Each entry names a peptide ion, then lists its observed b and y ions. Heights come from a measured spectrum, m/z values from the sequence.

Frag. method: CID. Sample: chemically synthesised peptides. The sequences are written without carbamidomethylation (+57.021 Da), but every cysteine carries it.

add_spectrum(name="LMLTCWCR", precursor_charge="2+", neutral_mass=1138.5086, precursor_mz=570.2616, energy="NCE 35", peaks=[(175.119,3,"y1"),(245.132,35,"b2"),(335.150,9,"y2"),(341.133,2,"y4(2+)"),(358.216,14,"b3"),(391.657,1,"y5(2+)"),(448.199,48,"y6(2+)"),(459.264,9,"b4"),(513.720,12,"y7(2+)"),(521.229,17,"y3"),(619.294,4,"b5"),(681.260,32,"y4"),(782.307,73,"y5"),(805.374,4,"b6"),(895.391,100,"y6"),(965.404,5,"b7"),(1026.432,4,"y7")])

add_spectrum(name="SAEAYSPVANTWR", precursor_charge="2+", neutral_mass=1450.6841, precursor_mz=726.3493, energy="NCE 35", peaks=[(288.119,3,"b3"),(359.156,12,"b4"),(361.198,4,"y2"),(422.227,2,"y7(2+)"),(462.246,10,"y3"),(465.743,1,"y8(2+)"),(522.219,25,"b5"),(576.289,15,"y4"),(582.793,2,"y10(2+)"),(609.251,33,"b6"),(647.315,33,"y11(2+)"),(647.326,33,"y5"),(682.833,1,"y12(2+)"),(706.304,1,"b7"),(746.394,2,"y6"),(805.373,9,"b8"),(843.447,100,"y7"),(876.410,9,"b9"),(930.479,100,"y8"),(990.453,7,"b10"),(1091.500,5,"b11"),(1093.542,35,"y9"),(1164.580,12,"y10"),(1277.580,3,"b12"),(1293.622,1,"y11")])

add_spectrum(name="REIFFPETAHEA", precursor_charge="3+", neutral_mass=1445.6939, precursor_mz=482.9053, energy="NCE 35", peaks=[(200.121,1,"b3(2+)"),(214.100,1,"y4(2+)"),(219.098,1,"y2"),(264.624,1,"y5(2+)"),(273.655,1,"b4(2+)"),(286.151,1,"b2"),(329.146,1,"y6(2+)"),(347.190,12,"b5(2+)"),(356.156,1,"y3"),(377.672,100,"y7(2+)"),(395.716,5,"b6(2+)"),(399.235,1,"b3"),(427.194,4,"y4"),(451.206,7,"y8(2+)"),(460.237,11,"b7(2+)"),(510.761,4,"b8(2+)"),(524.740,1,"y9(2+)"),(528.241,10,"y5"),(546.280,31,"b9(2+)"),(546.303,31,"b4"),(614.809,1,"b10(2+)"),(645.804,1,"y11(2+)"),(657.284,5,"y6"),(679.330,1,"b11(2+)"),(693.372,55,"b5"),(754.337,20,"y7"),(901.405,1,"y8"),(919.467,1,"b7")])